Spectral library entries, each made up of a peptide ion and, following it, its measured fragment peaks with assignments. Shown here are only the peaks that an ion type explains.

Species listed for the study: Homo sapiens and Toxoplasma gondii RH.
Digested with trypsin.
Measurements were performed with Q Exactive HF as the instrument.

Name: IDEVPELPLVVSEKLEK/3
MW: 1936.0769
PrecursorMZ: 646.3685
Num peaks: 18
129.103 2 y1-H2O
201.124 7 a2
229.119 7 b2
258.146 2 y2-H2O
310.213 2 internal PLV
340.188 7 internal PEL
344.145 2 internal DEV
358.161 10 b3
517.331 4 y4
550.325 2 internal PELPL
571.345 6 y10++
733.408 17 y6
740.933 9 y13++
887.482 7 b16-NH3++
931.542 17 y8
1044.631 7 y9
1141.682 100 y10
1254.778 11 y11
Est. probability: 0.99

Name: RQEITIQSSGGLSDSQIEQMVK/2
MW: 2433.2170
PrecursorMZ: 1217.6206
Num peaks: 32
147.113 1 y1
240.097 1 internal QE-H2O
246.182 2 y2
258.110 1 internal QE
377.224 7 y3
386.212 1 a3
389.150 2 internal EQM
414.211 4 b3
488.257 7 y4-NH3
505.281 6 y4
527.297 12 b4
616.306 5 y5-H2O
628.342 9 b5
634.322 12 y5
713.433 6 a6
741.427 32 b6
747.408 7 y6
835.407 13 b16-H2O++
844.417 9 b16++
869.485 44 b7
900.963 9 b17++
956.517 25 b8
962.503 32 y8
1043.548 24 b9
1100.565 12 b10
1157.591 9 b11
1208.608 46 precursor-H2O++
1270.684 36 b12
1472.732 100 b14
1559.778 25 b15
1687.848 45 b16
1929.963 48 b18
Est. probability: 0.99